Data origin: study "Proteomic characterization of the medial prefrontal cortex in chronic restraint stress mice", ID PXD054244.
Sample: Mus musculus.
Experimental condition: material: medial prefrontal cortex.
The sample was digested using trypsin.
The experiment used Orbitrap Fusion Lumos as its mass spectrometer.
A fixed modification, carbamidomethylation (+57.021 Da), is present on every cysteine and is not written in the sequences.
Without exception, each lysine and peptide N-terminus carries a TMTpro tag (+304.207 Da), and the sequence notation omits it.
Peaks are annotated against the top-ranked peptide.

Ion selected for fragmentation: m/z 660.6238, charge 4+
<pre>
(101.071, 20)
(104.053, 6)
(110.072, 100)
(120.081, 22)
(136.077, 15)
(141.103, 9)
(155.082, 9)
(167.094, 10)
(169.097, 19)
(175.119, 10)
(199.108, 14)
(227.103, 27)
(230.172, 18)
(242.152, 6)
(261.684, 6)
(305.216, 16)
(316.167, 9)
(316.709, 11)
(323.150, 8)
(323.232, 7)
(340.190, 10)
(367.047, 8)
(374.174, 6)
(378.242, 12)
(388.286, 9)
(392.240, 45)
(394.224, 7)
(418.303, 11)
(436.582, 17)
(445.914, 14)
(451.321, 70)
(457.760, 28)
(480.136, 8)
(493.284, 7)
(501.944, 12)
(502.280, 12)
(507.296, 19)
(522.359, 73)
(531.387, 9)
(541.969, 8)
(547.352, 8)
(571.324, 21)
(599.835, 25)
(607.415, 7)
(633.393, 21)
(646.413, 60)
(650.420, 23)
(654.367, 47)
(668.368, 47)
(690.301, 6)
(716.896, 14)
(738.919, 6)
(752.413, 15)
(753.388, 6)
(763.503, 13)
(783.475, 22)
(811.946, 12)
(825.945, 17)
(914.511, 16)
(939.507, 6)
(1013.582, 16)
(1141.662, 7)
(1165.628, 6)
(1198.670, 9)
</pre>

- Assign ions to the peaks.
  y1 +K = 451.321, y2 +A = 522.359, y2++ = 261.684, y3 +Q = 650.420, y4 +L = 763.503, b1 +L = 418.303, b2 +I = 531.387, b3 +D = 646.413, b4 +H = 783.475, b4++ = 392.240, b5 +M = 914.511, b5++ = 457.760, b6 +V = 1013.582, b6++ = 507.296, b7++ +Q = 571.324, b8 +G = 1198.670, b8++ = 599.835, b9++ +H = 668.368, b9+++ = 445.914, b10++ +P = 716.896, b11++ +A = 752.413, b11+++ = 501.944, b12++ +F = 825.945, y3-NH3 = 633.393, internal-PA-CO = 141.103, internal-PA = 169.097, internal-PE-CO = 199.108, internal-PE = 227.103, internal-LQ = 242.152, internal-PAF = 316.167, internal-QGH = 323.150, internal-PEL = 340.190, internal-FPE = 374.174, immonium Q = 101.071, immonium M = 104.053, immonium H = 110.072, immonium F = 120.081, tag ion = 305.216, b11+++ isotope = 502.280

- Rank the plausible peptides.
  LIDHMVQGHPAFPELQAK
Estimated confidence: 0.99

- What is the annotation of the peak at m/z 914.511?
  It is b5 at m/z 914.511: the first 5 residues (LIDHM), charge 1+.

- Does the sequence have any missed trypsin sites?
  None.

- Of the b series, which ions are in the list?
  b1, b2, b3, b4, b5, b6, b7, b8, b9, b10, b11 and b12.

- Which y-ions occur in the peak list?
  y1, y2, y3 and y4.